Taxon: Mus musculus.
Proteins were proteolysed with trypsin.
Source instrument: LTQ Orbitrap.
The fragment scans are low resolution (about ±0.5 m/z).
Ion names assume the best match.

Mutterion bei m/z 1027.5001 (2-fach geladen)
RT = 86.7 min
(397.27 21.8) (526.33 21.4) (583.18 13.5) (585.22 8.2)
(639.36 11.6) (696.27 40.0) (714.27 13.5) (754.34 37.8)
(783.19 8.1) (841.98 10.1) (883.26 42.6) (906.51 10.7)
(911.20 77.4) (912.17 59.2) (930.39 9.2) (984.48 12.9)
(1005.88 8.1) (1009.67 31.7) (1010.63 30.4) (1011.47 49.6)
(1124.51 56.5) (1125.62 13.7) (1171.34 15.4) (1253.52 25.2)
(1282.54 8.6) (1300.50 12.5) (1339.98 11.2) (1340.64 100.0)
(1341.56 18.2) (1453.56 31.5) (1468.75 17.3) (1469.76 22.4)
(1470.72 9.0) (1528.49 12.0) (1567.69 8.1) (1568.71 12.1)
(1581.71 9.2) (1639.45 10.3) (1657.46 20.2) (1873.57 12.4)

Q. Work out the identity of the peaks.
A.
m/z 397.27: y3 +SER(+6)
m/z 526.33: y4 +E
m/z 639.36: y5 +L
m/z 754.34: y6 +D
m/z 883.26: y7 +E
m/z 1011.47: y8 +Q
m/z 1124.51: y9 +L
m/z 1253.52: y10 +E
m/z 1340.64: y11 +S
m/z 1453.56: y12 +I
m/z 1581.71: y13 +Q
m/z 841.98: y14++ +T
m/z 906.51: y15++ +E
m/z 714.27: b6
m/z 930.39: b8 +SE
m/z 1171.34: b10 +LQ
m/z 1300.50: b11 +E
m/z 1528.49: b13 +DL
m/z 1657.46: b14 +E
m/z 1873.57: b16 +SE
m/z 583.18: b5-H2O
m/z 696.27: b6-H2O
m/z 783.19: b7-H2O
m/z 1282.54: b11-H2O
m/z 1125.62: y9 M+1
m/z 1341.56: y11 M+1

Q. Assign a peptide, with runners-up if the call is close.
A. ELETQISELQEDLESER(+6), probability 99%

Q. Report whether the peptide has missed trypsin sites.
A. There are none.

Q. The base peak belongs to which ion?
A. The ion y11 gives the peak at m/z 1340.64; it corresponds to the last 11 residues (SELQEDLESER), charge 1+.